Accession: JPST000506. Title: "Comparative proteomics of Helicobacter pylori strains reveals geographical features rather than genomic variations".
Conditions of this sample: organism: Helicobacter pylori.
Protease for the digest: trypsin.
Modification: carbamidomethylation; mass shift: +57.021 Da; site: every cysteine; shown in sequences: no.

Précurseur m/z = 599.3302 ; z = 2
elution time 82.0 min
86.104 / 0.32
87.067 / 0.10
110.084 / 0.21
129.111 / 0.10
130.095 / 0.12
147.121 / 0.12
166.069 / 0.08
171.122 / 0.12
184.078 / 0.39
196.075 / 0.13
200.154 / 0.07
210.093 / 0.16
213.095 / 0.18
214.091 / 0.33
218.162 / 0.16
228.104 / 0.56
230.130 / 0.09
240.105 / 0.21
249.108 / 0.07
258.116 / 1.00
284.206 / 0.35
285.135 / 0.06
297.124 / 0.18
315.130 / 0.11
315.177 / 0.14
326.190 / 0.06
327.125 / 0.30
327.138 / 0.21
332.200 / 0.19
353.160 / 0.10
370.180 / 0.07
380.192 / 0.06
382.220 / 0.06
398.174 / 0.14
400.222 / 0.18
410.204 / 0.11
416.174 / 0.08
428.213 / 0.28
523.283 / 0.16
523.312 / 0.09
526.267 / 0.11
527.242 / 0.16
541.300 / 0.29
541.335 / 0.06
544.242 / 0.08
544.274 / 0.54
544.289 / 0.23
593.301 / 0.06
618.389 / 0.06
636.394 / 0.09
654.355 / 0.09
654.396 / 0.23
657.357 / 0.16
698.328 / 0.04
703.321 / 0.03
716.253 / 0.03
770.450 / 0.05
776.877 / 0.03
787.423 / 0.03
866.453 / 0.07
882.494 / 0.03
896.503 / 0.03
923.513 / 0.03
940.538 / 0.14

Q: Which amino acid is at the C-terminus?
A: Residue: lysine (K).

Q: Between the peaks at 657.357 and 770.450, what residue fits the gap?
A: The gap is 113.093, which matches leucine or isoleucine (L/I), residue mass 113.084.

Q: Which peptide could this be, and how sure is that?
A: EQGLLISYFK, 0.99

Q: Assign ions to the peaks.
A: 297.12 [b3-H2O]; 315.13 [b3]; 410.20 [b4-H2O]; 428.21 [b4]; 523.28 [b5-H2O]; 526.27 [y4-H2O]; 527.24 [y4-NH3]; 541.30 [b5]; 544.27 [y4]; 657.36 [y5]; 770.45 [y6]; 923.51 [y8-NH3]; 940.54 [y8]

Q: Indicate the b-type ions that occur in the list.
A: b3, b4 and b5.

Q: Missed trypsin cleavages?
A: Missed cleavages: none.

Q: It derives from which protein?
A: Polyprenyl synthetase (B0X56_09000, A0ABD6QUJ9, Helicobacter pylori), residues 240 to 249; it is shared, with other genes numbering 23.